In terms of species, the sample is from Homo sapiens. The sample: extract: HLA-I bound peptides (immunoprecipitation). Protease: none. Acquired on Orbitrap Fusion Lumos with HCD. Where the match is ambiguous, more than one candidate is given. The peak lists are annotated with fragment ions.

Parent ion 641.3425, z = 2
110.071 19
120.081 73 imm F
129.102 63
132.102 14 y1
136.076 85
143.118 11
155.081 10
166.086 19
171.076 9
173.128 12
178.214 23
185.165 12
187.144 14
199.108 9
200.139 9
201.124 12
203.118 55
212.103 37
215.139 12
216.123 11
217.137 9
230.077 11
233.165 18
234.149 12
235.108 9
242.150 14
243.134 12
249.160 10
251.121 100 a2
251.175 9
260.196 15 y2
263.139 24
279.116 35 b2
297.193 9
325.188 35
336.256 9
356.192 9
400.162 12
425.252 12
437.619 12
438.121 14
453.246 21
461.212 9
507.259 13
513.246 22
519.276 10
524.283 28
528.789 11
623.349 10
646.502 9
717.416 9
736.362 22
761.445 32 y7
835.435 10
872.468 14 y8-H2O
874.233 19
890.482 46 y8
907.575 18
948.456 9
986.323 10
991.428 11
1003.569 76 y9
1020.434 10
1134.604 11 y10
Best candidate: FMLETVDSVKL, probability 99%
Formula: C58H96N12O18S | Monoisotopic mass: 1280.6686 Da | Precursor mass error: +1.4 ppm | Intensity explained: 31% | Order not fixed by the main ion series: T5-V9